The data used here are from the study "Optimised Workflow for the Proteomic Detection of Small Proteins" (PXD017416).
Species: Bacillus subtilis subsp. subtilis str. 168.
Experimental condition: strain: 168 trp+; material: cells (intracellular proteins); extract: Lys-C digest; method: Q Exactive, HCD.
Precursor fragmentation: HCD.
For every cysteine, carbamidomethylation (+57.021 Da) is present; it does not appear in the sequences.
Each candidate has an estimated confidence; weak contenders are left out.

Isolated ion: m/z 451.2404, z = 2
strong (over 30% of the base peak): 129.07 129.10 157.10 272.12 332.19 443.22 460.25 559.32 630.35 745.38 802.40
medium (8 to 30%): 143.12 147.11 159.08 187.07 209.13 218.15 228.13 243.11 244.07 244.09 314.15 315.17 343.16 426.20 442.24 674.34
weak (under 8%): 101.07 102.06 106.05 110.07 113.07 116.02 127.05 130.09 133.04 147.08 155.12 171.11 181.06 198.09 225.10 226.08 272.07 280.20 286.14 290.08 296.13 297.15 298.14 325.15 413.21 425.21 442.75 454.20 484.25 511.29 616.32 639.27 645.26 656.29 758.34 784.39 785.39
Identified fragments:
147.11 → y1
218.15 → y2
332.19 → y3
460.25 → y4
559.32 → y5
630.35 → y6
745.38 → y7
802.40 → y8
157.10 → b2
272.12 → b3
343.16 → b4
130.09 → y1-NH3
315.17 → y3-NH3
442.24 → y4-H2O
443.22 → y4-NH3
784.39 → y8-H2O
325.15 → b4-H2O
129.10 → a2
143.12 → internal AV-CO
159.08 → internal DA-CO
171.11 → internal AV
187.07 → internal DA
228.13 → internal VQ
243.11 → internal QN
286.14 → internal DAV
314.15 → internal QNA
413.21 → internal AVQN
101.07 → imm. Q
Proposed sequence: VGDAVQNAK
How sure: 99%
Formula: C37H64N12O14
Calculated monoisotopic mass: 900.4665 Da
Precursor error: -0.3 ppm
Matched intensity: 74%
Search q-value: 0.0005
Species: Bacillus subtilis
Measured neutral mass: 900.466 Da
Specificity: one end was not made by the enzyme
Order not shown by the fragments: none